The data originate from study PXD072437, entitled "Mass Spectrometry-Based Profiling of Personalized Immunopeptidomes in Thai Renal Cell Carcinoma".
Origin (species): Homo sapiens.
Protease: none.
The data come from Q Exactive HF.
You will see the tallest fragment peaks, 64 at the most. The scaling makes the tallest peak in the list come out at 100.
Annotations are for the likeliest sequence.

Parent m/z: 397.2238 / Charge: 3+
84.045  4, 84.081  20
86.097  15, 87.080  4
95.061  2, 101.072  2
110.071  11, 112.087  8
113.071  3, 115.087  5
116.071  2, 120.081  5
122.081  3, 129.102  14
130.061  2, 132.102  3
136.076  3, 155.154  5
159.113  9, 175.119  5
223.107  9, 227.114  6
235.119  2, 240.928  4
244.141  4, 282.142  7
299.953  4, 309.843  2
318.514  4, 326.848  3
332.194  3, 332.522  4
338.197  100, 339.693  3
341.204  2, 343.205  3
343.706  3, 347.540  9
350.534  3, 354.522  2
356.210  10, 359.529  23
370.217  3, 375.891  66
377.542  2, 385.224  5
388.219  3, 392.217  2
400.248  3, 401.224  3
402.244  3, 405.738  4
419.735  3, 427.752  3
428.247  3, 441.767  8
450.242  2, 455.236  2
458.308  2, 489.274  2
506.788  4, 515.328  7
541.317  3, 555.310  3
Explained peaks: 132.102 -> y1 +L | 458.308 -> y4 +GLR | 515.328 -> y5 +G | 400.248 -> y7++ +QR | 244.141 -> b2 +SR | 227.114 -> b2-NH3 | 455.236 -> b4-CH4SO | 375.891 -> prec-CH4SO+++ | 84.045 -> Imm-Q-NH3 | 86.097 -> Imm-L/I | 101.072 -> Imm-Q | 112.087 -> Imm-R-NH3
Assignment: SRM(ox)QRGGLRL
Confidence: very likely, 90%
Calculated monoisotopic mass: 1188.6510 Da
Precursor error: -1.2 ppm
Share of listed intensity explained: 26%
Bonds covered: 5 of 9
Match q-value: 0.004
Protein's organism: Homo sapiens
Measured neutral mass: 1188.650 Da
Order not fixed by the main ion series: S1-R2, Q4-R5, G7-R9